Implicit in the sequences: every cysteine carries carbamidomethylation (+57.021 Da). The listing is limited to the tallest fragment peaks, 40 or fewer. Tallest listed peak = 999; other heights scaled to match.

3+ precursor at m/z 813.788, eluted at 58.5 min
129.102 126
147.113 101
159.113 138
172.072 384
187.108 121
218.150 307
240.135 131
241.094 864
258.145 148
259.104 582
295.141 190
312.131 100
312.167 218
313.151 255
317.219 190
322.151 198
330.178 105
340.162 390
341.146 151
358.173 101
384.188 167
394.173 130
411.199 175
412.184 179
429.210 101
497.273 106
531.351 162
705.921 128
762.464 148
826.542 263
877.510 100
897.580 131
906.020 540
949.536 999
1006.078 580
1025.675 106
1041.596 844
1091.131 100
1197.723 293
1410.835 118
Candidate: GNSVALSGTEINVGDKAPVVTLVAK
Confidence: 0.99
Alternative assignments: none close
Mods: none
Calculated monoisotopic mass: 2438.3381 Da
Share of listed intensity explained: 87%
Cleavages seen: 17 of 24
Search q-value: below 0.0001
Protein: Thiol peroxidase (tpx, A0AA86E3E9)
Observed mass: 2438.342 Da
Assigned peaks:
129.102,y1-H2O+
147.113,y1+
159.113,y3++
172.072,b2+
187.108,int(SV)
218.150,y2+
240.135,int(SVA-H2O)
241.094,b3-H2O+
258.145,int(SVA)
259.104,b3+
317.219,y3+
330.178,a4+
340.162,b4-H2O+
341.146,b4-NH3+
358.173,b4+
411.199,b5-H2O+
412.184,b5-NH3+
429.210,b5+
531.351,y5+
705.921,y14++
762.464,y15++
826.542,y8+
877.510,y17++
897.580,y9+
906.020,y18++
949.536,y19++
1006.078,y20++
1025.675,y10+
1041.596,y21++
1091.131,y22++
1197.723,y12+
1410.835,y14+

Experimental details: The study's record names Sulfurospirillum multivorans and Sulfurospirillum cavolei NBRC 109482. Sample details: material: cells; extract: crude extract, short SDS gel cleanup. The digest was prepared with trypsin. The mass spectrometer used was Orbitrap Fusion, with HCD as the fragmentation method.